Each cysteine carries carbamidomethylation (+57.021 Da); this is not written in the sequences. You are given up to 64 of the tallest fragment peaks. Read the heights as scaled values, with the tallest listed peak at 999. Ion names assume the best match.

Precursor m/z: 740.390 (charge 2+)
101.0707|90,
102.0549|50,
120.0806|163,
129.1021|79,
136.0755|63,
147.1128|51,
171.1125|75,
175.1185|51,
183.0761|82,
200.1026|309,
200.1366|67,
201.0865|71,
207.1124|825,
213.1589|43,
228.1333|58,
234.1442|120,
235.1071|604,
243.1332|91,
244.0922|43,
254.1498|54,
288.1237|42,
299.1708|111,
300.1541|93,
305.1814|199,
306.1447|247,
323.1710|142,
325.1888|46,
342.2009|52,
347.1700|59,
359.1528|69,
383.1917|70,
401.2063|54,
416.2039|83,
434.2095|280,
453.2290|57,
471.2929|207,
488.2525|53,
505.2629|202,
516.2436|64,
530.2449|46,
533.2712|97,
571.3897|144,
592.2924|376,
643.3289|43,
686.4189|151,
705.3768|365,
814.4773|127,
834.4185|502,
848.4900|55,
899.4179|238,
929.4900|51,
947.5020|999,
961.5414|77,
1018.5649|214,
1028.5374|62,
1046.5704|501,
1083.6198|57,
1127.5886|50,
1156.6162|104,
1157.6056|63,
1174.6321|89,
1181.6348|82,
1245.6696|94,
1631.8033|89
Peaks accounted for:
147.1128 → y1 +K
234.1442 → y2 +S
305.1814 → y3 +A
505.2629 → y5 +AE
592.2924 → y6 +S
705.3768 → y7 +L
834.4185 → y8 +E
947.5020 → y9 +L
1174.6321 → y11 +QV
1245.6696 → y12 +A
235.1071 → b2 +SF
306.1447 → b3 +A
533.2712 → b5 +QV
129.1021 → y1-18
929.4900 → y9-18
1156.6162 → y11-18
516.2436 → b5-17
1028.5374 → b10-18
207.1124 → a2
183.0761 → int(AE-18)
200.1026 → int(AQ)
201.0865 → int(AE)
213.1589 → int(VL)
228.1333 → int(QV)
243.1332 → int(LE)
299.1708 → int(AQV)
342.2009 → int(VLE)
347.1700 → int(FAQ)
359.1528 → int(SAEA)
101.0707 → imm Q
102.0549 → imm E
120.0806 → imm F
Best hit: SFAQVLELSAEASK
Certainty: 0.99
PTMs: none
Elemental formula: C65H106N16O23
Share of listed intensity explained: 65%
Bond coverage: 10 of 13
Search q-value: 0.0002
Residues the ladder does not order: S1-F2, Q4-V5, A10-E11

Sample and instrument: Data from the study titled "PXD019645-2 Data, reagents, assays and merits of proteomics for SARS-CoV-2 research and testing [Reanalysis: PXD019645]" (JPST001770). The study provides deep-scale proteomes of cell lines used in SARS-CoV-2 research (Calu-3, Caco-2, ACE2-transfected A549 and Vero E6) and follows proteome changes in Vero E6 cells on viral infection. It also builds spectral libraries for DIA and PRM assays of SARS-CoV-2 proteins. Enzymatic digestion was performed using trypsin. Instrument = Orbitrap Fusion Lumos.